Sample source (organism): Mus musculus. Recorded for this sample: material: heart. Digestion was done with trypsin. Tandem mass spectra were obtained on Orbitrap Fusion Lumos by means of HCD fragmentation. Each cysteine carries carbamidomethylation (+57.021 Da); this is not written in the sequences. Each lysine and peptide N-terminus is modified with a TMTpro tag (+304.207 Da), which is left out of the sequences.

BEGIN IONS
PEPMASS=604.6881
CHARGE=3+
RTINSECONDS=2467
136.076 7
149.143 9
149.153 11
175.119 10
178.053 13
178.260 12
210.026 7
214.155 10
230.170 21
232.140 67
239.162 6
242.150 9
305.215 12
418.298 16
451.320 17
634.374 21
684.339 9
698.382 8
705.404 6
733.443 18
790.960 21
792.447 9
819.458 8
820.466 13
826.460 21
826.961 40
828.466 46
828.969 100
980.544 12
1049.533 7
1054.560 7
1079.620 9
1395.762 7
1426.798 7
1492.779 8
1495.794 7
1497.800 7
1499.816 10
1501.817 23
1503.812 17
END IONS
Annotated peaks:
175.119: y_1
232.140: y_2
980.544: y_7
1079.620: y_8
418.298: b_1
634.374: b_3
733.443: b_4
790.960: b_10^2+
305.215: whole tag
Interpretation: LSEVVGSGKDGR, 0.99
PTMs: only the fixed ones | Formula: C65[13C]14H136N18[15N]4O25 | Calculated monoisotopic mass: 1811.0398 Da | Error: +1.5 ppm | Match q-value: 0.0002 | Species: Mus musculus | Measured neutral mass: 1811.042 Da | Order not shown by the fragments: S2-E3, G6-D10